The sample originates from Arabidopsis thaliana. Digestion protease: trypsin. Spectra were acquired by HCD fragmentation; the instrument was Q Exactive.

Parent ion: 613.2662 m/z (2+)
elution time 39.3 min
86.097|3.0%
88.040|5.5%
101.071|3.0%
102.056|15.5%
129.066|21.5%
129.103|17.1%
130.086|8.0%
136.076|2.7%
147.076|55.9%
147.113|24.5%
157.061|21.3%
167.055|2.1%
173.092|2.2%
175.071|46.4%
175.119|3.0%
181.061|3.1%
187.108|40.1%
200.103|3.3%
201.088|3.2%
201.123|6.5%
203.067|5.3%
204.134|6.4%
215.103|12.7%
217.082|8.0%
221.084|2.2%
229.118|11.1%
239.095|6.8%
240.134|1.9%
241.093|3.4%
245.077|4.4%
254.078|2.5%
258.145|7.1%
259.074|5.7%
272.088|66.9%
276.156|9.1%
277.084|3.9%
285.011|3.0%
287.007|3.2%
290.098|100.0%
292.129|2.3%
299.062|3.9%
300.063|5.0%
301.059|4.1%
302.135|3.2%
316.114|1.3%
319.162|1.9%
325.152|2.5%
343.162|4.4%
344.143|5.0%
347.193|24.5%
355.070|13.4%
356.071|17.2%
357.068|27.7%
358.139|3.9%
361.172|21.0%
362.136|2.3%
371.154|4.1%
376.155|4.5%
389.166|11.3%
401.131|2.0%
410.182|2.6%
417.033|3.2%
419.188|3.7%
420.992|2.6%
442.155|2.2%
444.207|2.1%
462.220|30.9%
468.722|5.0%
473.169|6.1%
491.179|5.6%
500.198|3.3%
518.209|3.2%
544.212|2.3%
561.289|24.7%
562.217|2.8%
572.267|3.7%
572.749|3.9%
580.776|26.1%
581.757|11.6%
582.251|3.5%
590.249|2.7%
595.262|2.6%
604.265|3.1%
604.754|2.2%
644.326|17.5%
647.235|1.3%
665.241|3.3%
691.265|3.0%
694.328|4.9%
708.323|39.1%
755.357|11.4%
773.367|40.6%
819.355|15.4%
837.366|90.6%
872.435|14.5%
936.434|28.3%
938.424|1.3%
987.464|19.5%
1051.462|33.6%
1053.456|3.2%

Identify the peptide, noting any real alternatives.
1. SSDVEM(ox)VDAEK (0.99)

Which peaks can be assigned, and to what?
290.10 b(3) | 837.37 y(7) | 272.09 b(3)-H2O | 147.08 a(2) | 175.07 b(2) | 773.37 y(7)-CH4SO | 187.11 internal-DV-CO | 708.32 y(6) | 1051.46 y(9) | 462.22 y(4) | 936.43 y(8) | 561.29 y(5) | 347.19 y(3) | 147.11 y(1) | 157.06 b(2)-H2O | 361.17 a(4) | 987.46 y(9)-CH4SO | 644.33 y(6)-CH4SO | 129.10 y(1)-H2O | 102.06 imm E | 819.36 y(7)-H2O | 872.44 y(8)-CH4SO | 215.10 internal-DV | 389.17 b(4) | 229.12 internal-VE | 276.16 y(2) | 130.09 y(1)-NH3 | 258.15 y(2)-H2O | 201.12 internal-VE-CO | 259.07 internal-EM(ox)-H2O | 491.18 internal-DVEM(ox) | 88.04 imm D | 203.07 internal-SD | 344.14 internal-DVE | 468.72 y(8)²⁺ | 376.16 internal-VEM(ox) | 371.15 b(4)-H2O | 277.08 internal-EM(ox) | 419.19 y(7)²⁺ | 665.24 b(6) | 500.20 b(5)-H2O | 201.09 internal-AE | 302.14 internal-SDV | 518.21 b(5) | 604.27 parent-H2O²⁺ | 410.18 y(7)-H2O²⁺ | 362.14 internal-M(ox)VD | 604.75 parent-NH3²⁺ | 173.09 internal-AE-CO | 444.21 y(4)-H2O | 316.11 internal-DAE | 647.24 b(6)-H2O

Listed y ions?
y1, y2, y3, y4, y5, y6, y7, y8 and y9.

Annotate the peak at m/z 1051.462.
The m/z 1051.462 peak is y(9), meaning the last 9 residues (DVEMVDAEK), charge 1+.